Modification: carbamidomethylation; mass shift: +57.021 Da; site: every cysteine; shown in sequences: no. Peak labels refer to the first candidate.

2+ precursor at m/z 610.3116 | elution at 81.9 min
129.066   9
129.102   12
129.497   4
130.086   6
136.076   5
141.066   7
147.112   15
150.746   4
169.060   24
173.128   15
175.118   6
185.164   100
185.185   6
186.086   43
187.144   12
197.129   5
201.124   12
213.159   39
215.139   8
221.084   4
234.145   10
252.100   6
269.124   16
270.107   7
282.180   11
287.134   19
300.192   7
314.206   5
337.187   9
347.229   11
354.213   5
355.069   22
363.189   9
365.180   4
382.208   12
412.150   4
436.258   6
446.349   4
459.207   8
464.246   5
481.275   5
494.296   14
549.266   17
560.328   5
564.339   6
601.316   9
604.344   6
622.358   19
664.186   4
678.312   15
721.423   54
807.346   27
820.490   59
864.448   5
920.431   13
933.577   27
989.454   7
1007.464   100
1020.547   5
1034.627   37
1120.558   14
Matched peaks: [(1007.464, "y8"), (185.164, "a2"), (213.159, "b2"), (807.346, "y6"), (549.266, "y4"), (678.312, "y5"), (173.128, "LS-CO internal"), (147.112, "y1"), (1120.558, "y9"), (920.431, "y7"), (201.124, "LS internal"), (129.102, "y1-H2O"), (282.180, "b3-H2O"), (234.145, "y2"), (363.189, "y3"), (601.316, "precursor-H2O²⁺"), (459.207, "SLEE internal"), (300.192, "b3"), (989.454, "y8-H2O"), (130.086, "y1-NH3"), (314.206, "LSL internal")]
Best match: VLSLEEWESK
Reliability: confident
Modified residues: none
Monoisotopic mass: 1218.6132 Da
Order not shown by the fragments: none
Looks chimeric with: GQTLVVQFTVK [z=2] - b2 186.086, b3 287.134, y3 347.229, y4 494.296, y5 622.358, y6 721.423, y7 820.490, y8 933.577, y9 1034.627

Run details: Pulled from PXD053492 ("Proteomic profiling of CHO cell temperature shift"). In terms of species, the sample is from Cricetulus griseus. Sample conditions: strain: CHO-K1 (monoclonal antibody producing); material: cells; medium: SFM-II; treatment: temperature shift to 31 °C. enzyme=trypsin. Mass spectrometer Orbitrap Eclipse, fragmentation HCD.